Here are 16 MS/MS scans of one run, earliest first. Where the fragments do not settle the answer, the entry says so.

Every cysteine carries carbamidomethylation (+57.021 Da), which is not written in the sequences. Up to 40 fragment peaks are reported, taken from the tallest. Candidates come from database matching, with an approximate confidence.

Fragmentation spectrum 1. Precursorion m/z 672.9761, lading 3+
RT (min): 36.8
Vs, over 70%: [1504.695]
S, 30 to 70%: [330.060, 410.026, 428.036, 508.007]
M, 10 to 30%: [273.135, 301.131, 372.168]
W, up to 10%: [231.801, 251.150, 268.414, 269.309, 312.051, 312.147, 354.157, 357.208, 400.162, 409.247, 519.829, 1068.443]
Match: no peptide assigned

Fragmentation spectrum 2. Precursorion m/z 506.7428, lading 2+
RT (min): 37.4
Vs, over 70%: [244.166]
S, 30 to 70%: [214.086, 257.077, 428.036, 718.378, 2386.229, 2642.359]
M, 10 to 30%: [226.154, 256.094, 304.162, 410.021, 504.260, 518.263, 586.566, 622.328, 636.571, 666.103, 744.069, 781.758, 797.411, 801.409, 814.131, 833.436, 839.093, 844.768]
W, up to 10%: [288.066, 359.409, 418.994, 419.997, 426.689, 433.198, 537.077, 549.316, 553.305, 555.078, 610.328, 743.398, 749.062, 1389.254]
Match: FM[+15.9949]SLVDER, tentative, 60%
Ions assigned:
ion	m/z
y(2)	304.162
y(4)	518.263
y(6)	718.378
y(7)-CH4SO	801.409

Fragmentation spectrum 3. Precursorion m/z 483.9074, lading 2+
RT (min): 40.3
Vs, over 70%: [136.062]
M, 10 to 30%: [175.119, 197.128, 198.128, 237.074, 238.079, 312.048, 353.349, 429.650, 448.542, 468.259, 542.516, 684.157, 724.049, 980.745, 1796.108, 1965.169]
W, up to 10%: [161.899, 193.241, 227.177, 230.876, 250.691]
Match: unassigned

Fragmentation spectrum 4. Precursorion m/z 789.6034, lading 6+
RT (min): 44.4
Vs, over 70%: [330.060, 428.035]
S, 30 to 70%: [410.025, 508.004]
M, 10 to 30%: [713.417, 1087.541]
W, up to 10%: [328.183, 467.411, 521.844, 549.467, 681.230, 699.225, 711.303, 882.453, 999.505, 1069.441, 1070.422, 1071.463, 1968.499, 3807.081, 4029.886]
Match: unknown

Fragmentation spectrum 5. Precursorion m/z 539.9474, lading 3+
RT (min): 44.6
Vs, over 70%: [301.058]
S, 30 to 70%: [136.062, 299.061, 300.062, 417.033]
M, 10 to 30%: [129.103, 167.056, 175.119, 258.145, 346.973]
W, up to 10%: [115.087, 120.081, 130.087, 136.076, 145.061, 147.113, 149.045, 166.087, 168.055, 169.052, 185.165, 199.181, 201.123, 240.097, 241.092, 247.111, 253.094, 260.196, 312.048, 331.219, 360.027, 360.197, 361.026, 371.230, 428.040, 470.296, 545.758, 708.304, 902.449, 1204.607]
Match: SGLLVM[+15.9949]VNANNNDIK, fairly confident, 90%
Modifications: oxidation on M6 | Chemical formula: C67H116N20O24S | Calculated mass: 1616.8192 Da | Precursor error: +0.7 ppm
Ions assigned:
ion	m/z
y(1)	147.113
y(2)	260.196
b(2)	145.061
b(3)	258.145
b(4)	371.230
b(5)	470.296
y(1)-H2O	129.103
y(1)-NH3	130.087

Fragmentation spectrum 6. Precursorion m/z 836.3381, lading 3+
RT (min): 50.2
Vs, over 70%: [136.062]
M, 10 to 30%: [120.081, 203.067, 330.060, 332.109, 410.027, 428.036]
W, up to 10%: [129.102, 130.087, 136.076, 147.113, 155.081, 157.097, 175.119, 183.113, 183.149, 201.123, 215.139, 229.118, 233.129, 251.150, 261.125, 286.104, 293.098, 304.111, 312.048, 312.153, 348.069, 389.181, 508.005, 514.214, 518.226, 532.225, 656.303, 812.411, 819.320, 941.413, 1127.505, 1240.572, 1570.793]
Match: ENICGFSEEMDETWMIECAR, doubtful, 25%
Ions assigned:
ion	m/z
y(1)	175.119
imm. F	120.081

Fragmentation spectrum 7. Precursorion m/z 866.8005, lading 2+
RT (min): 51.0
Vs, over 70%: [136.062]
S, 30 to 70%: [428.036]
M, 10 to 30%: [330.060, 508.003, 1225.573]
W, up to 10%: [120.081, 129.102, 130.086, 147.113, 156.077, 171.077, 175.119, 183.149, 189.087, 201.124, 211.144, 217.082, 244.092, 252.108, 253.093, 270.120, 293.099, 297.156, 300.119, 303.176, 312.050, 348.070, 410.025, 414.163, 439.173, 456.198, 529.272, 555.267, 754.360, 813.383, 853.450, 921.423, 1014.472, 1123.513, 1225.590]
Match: no confident match

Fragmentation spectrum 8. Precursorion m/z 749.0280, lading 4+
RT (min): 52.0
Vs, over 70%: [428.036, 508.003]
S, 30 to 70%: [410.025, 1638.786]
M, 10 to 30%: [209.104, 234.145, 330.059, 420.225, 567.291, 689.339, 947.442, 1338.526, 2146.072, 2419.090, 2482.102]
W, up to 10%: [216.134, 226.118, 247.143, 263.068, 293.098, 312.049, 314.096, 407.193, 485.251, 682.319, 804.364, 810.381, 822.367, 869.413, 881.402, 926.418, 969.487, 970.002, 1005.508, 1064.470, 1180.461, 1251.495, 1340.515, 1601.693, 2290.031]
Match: unidentified

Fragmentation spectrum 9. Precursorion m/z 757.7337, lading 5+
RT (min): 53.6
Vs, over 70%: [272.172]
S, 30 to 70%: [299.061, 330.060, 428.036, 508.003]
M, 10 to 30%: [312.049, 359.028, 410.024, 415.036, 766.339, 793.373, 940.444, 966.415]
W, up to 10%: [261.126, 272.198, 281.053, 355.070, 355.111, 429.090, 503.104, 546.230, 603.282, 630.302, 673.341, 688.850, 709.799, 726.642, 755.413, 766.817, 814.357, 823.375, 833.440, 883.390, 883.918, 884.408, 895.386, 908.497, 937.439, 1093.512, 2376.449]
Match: DGKVETYFVALDETGHVM[+15.9949]NSGYQTCAEYDTDPR, fairly confident, 90%
Modifications: oxidation on M18 | Chemical formula: C161H238N42O60S2 | Calculated mass: 3783.6305 Da | Precursor error: +0.4 ppm
Ions assigned:
ion	m/z
y(2)	272.172
y(5)	603.282
y(6)	766.339
y(7)	895.386
y(8)	966.415
b(6)	630.302
b(7)	793.373
b(8)	940.444
b(10)-NH3	1093.512

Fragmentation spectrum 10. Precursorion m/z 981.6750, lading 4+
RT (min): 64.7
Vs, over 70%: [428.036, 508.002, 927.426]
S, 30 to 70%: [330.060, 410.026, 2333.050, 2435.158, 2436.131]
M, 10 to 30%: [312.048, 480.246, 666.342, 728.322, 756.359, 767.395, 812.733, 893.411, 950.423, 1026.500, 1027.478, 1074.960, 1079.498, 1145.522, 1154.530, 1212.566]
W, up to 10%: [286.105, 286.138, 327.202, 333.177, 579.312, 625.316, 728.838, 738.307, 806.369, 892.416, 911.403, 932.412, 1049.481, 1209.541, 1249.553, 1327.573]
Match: not identified

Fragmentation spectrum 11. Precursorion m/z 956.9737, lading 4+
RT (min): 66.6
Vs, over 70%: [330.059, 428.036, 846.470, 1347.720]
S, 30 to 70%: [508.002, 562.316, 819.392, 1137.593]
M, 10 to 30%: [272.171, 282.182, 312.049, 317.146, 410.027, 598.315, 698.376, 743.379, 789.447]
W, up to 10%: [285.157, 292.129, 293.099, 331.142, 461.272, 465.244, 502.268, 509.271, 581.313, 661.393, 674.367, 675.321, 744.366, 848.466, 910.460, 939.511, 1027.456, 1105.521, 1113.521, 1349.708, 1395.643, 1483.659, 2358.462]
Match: TNTPLAYNDSDNGQNQIGLNFSLPLYQGGAVTSQVK, fairly confident, 90%
Modifications: none | Chemical formula: C166H258N46O58 | Calculated mass: 3823.8653 Da | Precursor error: +0.1 ppm
Ions assigned:
ion	m/z
y(4)	461.272
y(5)	562.316
y(6)	661.393
y(8)	789.447
y(9)	846.470
y(11)	1137.593
y(13)	1347.720
y(13)^2	674.367
b(3)	317.146
b(6)	598.315
b(5)-H2O	509.271
b(7)-H2O	743.379
b(7)-NH3	744.366
internal-PLA	282.182
internal-GLN	285.157
internal-YQ	292.129
internal-PLYQ	502.268

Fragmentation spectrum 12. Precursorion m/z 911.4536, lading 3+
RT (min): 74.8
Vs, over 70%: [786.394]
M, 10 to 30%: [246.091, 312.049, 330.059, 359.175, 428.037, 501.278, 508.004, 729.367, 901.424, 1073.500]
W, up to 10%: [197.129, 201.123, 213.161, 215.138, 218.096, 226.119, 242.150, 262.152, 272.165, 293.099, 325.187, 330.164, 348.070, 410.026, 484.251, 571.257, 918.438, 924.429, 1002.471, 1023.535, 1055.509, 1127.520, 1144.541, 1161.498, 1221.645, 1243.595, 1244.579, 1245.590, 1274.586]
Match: unknown

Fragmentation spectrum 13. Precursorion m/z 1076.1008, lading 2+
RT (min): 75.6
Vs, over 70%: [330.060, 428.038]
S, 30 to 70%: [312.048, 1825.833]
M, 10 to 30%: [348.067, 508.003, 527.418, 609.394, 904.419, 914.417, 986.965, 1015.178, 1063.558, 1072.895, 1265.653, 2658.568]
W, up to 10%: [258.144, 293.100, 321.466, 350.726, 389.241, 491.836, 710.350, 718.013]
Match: no reliable match

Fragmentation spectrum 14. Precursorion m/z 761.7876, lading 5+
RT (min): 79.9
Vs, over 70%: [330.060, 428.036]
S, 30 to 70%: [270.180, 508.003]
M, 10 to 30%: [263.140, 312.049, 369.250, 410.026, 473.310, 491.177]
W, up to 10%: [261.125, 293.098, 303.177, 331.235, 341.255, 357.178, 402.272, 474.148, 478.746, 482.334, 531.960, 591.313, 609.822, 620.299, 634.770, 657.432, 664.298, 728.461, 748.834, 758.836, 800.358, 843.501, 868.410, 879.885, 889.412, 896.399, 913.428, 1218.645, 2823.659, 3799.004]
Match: AVVVIDENDQVVYSQLVNEITEEPDYDAALAALKA, fairly confident, 90%
Modifications: none | Chemical formula: C168H266N40O60 | Calculated mass: 3803.8993 Da | Precursor error: +0.6 ppm
Ions assigned:
ion	m/z
y(3)	331.235
y(4)	402.272
y(5)	473.310
y(7)	657.432
y(8)	728.461
y(9)	843.501
y(12)	1218.645
y(12)^2	609.822
b(3)	270.180
b(4)	369.250
b(5)	482.334
a(4)	341.255
internal-NEI	357.178
internal-DEND	474.148
internal-PDYD	491.177

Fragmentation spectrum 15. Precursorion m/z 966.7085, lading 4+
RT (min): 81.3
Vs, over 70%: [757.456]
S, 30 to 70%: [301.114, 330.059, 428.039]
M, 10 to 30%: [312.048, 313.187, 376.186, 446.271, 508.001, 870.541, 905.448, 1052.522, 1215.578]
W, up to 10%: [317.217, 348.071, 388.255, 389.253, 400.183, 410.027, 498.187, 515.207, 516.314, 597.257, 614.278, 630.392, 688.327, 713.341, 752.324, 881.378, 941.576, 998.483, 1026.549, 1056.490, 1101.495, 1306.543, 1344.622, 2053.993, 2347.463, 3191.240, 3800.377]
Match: NDAVDVVSNWMTSGEDIQAIASNNDEM[+15.9949]AIGALQALGK, tentative, 45%; alternatively NDAVDVVSNWM[+15.9949]TSGEDIQAIASNNDEMAIGALQALGK, tentative, 45%
Localization is not certain.
Ions assigned (first sequence):
ion	m/z
y(3)	317.217
y(4)	388.255
y(5)	516.314
y(8)	757.456
y(9)	870.541
y(10)	941.576
b(3)	301.114
b(4)	400.183
b(5)	515.207
b(6)	614.278
b(7)	713.341
b(5)-NH3	498.187
b(6)-NH3	597.257
internal-IQA	313.187

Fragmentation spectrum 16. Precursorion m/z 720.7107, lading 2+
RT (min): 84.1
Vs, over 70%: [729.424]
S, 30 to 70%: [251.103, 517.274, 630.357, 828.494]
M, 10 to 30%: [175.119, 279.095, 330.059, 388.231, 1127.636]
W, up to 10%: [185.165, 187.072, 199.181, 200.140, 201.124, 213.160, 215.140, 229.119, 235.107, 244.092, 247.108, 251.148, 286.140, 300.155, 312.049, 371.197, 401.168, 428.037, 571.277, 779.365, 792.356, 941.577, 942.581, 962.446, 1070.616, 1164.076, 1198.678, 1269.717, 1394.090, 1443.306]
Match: no peptide assigned

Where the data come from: Proteins were subjected to digestion with trypsin.